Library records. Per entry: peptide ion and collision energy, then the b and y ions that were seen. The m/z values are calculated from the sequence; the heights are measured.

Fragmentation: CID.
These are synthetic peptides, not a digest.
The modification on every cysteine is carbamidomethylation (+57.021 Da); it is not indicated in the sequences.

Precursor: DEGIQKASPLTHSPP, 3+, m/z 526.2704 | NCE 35
213.123[9.0] = y2
219.111[2.2] = y4^2
245.077[14.9] = b2
300.155[10.3] = y3
302.098[11.0] = b3
326.177[6.0] = y6^2
336.172[1.6] = b6^2
374.703[34.8] = y7^2
415.182[24.9] = b4
415.206[24.9] = b8^2
418.219[44.5] = y8^2
437.214[5.2] = y4
463.733[40.9] = b9^2
517.785[100.0] = y10^2
520.275[75.8] = b10^2
538.262[8.8] = y5
543.241[2.6] = b5
570.798[13.6] = b11^2
581.814[47.3] = y11^2
638.356[49.7] = y12^2
639.328[18.8] = b12^2
651.346[15.6] = y6
666.867[70.3] = y13^2
671.336[11.2] = b6
682.844[19.9] = b13^2
731.370[39.6] = b14^2
731.388[39.6] = y14^2
742.373[8.4] = b7
748.399[22.3] = y7
829.405[13.6] = b8
835.431[6.8] = y8
906.468[1.7] = y9
926.458[1.6] = b9
1034.563[0.3] = y10
1275.706[0.9] = y12

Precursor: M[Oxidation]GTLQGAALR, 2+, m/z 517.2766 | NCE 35
175.119[10.9] = y1
205.064[29.9] = b2
244.153[3.1] = y5^2
288.203[28.4] = y2
306.112[20.7] = b3
308.182[2.3] = y6^2
359.240[42.1] = y3
364.724[2.0] = y7^2
415.248[3.8] = y8^2
419.196[11.3] = b4
430.277[13.5] = y4
443.759[0.5] = y9^2
487.299[100.0] = y5
547.254[25.2] = b5
604.276[3.1] = b6
615.357[73.9] = y6
675.313[9.7] = b7
728.441[61.3] = y7
746.350[9.0] = b8
829.489[14.2] = y8
859.434[13.5] = b9
886.510[5.7] = y9

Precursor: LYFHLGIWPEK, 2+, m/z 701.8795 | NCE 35
276.155[3.4] = y2
277.155[10.4] = b2
365.200[0.5] = y6^2
366.197[0.2] = b6^2
373.208[51.2] = y3
421.742[0.8] = y7^2
422.739[0.3] = b7^2
424.223[3.4] = b3
490.272[26.5] = y8^2
559.287[46.6] = y4
561.282[21.0] = b4
563.806[82.4] = y9^2
564.305[82.4] = b9^2
645.338[26.2] = y10^2
672.372[17.8] = y5
674.366[63.2] = b5
729.393[100.0] = y6
731.388[29.8] = b6
842.477[68.9] = y7
844.472[56.8] = b7
979.536[54.4] = y8
1030.551[75.5] = b8
1126.604[36.0] = y9
1127.604[12.5] = b9
1256.646[15.1] = b10
1289.668[1.6] = y10

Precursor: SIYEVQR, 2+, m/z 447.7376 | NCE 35
175.119[3.2] = y1
201.123[22.4] = b2
266.148[0.1] = y4^2
303.178[4.0] = y2
347.680[13.2] = y5^2
364.187[3.7] = b3
402.246[4.8] = y3
404.222[0.3] = y6^2
493.229[3.0] = b4
531.289[7.7] = y4
592.298[2.7] = b5
694.352[100.0] = y5
720.356[3.3] = b6
807.436[0.1] = y6